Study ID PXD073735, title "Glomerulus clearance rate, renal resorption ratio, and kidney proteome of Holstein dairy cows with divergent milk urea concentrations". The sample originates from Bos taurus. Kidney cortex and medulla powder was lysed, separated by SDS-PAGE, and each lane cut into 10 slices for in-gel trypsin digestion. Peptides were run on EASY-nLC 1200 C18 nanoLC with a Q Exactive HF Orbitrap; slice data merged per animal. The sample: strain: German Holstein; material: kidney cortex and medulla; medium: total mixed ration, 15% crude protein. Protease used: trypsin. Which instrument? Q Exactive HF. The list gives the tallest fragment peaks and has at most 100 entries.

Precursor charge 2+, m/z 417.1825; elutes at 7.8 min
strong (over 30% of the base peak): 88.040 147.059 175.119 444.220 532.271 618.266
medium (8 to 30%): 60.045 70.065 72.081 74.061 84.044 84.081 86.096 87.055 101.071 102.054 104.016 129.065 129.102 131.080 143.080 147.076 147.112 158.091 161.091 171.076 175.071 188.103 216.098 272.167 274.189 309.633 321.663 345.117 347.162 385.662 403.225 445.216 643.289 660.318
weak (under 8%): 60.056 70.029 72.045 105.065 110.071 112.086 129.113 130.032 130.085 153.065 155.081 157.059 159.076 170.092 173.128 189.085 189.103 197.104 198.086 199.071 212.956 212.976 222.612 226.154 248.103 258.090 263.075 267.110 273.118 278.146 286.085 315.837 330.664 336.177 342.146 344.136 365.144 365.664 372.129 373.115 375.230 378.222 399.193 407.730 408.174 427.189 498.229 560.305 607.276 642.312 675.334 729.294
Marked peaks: {"y1": 175.119, "y3": 347.162, "y4": 444.220, "y4^2": 222.612, "y5": 618.266, "y5^2": 309.633, "b2": 216.098, "y1-NH3": 158.091, "y2-NH3": 273.118, "y4-NH3": 427.189, "b2-H2O": 198.086, "b2-NH3": 199.071, "b3-H2O": 372.129, "b3-NH3": 373.115, "a1": 87.055, "a2": 188.103, "precursor-H2O^2": 408.174, "P immonium": 70.065, "T immonium": 74.061, "D immonium": 88.040, "R-NH3 immonium": 112.086, "R immonium": 129.113}
Assignment: NTC(pam)PGDR
Match probability: 75%
Runners-up: nothing close